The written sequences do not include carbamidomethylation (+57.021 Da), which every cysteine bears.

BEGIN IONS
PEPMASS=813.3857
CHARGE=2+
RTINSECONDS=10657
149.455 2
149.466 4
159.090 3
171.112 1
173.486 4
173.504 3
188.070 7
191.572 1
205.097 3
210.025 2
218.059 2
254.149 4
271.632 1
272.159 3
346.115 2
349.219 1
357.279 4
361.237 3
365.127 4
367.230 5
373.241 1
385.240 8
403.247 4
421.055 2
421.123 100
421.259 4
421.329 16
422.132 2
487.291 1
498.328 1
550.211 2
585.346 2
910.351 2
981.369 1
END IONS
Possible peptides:
1. GLTLLFASGDTGAGCW (confidence 0.99)
Precursor mass error: +0.8 ppm
Assignments: 159.090 [immonium W] | 171.112 [b2+] | 205.097 [y1+] | 254.149 [b3-H2O+] | 272.159 [b3+] | 365.127 [y2+] | 367.230 [b4-H2O+] | 385.240 [b4+] | 498.328 [b5+] | 550.211 [y5+] | 981.369 [y10+]

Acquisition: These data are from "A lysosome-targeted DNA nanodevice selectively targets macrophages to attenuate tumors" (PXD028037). Source species: Mus musculus. Proteins were subjected to digestion with trypsin. Spectra were acquired by HCD fragmentation; the instrument was Orbitrap Fusion Lumos.